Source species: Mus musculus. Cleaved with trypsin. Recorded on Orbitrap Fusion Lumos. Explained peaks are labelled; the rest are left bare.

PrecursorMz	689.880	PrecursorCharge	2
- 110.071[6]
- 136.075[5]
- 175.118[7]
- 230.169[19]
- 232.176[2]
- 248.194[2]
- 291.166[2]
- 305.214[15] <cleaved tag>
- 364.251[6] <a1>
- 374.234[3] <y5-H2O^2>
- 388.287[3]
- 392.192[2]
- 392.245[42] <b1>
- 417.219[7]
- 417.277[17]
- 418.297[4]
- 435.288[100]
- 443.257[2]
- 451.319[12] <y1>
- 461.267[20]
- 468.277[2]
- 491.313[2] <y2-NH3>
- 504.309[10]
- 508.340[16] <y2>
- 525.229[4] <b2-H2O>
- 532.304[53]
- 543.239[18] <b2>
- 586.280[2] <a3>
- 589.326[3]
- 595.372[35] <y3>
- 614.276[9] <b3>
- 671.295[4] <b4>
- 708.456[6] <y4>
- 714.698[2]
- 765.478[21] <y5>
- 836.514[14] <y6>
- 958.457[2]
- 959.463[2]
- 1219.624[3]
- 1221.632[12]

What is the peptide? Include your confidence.
(tmtpro)-SC(triox)AGISGK(tmtpro), 90%

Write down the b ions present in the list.
b1, b2, b3 and b4.

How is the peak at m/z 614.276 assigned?
The peak at m/z 614.276 is assigned to b3, which represents the first 3 residues (SCA), charge 1+.

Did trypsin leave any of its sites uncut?
It has none.